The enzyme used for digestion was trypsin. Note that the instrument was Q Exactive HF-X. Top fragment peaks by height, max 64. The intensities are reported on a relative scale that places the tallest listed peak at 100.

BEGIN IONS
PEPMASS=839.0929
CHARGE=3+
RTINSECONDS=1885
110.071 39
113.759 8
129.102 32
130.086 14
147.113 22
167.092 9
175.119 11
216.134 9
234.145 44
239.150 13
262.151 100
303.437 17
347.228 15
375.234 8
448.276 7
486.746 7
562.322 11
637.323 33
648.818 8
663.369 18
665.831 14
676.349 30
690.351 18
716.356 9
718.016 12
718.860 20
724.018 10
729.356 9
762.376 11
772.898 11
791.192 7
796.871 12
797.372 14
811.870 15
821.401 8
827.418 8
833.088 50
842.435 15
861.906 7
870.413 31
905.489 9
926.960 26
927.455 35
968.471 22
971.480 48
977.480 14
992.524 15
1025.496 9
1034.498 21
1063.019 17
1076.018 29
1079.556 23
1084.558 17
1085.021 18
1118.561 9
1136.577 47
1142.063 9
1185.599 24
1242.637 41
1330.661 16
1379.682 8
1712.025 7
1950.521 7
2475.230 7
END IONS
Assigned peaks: 147.113 is y1 | 234.145 is y2 | 347.228 is y3 | 448.276 is y4 | 562.322 is y5 | 663.369 is y6 | 905.489 is y8 | 992.524 is y9 | 1079.556 is y10 | 1136.577 is y11 | 637.323 is y12^2 | 1330.661 is y13 | 665.831 is y13^2 | 716.356 is y14^2 | 772.898 is y15^2 | 729.356 is b7 | 842.435 is b8 | 971.480 is b9 | 1084.558 is b10 | 1185.599 is b11 | 1242.637 is b12 | 1379.682 is b13 | 690.351 is b13^2 | 718.860 is b14^2 | 762.376 is b15^2 | 870.413 is b17^2 | 926.960 is b18^2 | 977.480 is b19^2 | 1034.498 is b20^2 | 1085.021 is b21^2 | 129.102 is y1-18 | 130.086 is y1-17 | 216.134 is y2-18 | 1118.561 is y11-18 | 239.150 is b2-17 | 797.372 is b16-17^2 | 861.906 is b17-17^2 | 968.471 is b19-18^2 | 1025.496 is b20-18^2 | 1076.018 is b21-18^2 | 833.088 is precursor-18^3 | 110.071 is imm. H | 927.455 is b18^2 13C
Top hit: VREEGTGLELTGHGSSEITNTLSK
Confidence: 0.99
Modifications: none
Calculated mass: 2514.2562 Da
Intensity explained: 74%
Bond coverage: 17 of 23
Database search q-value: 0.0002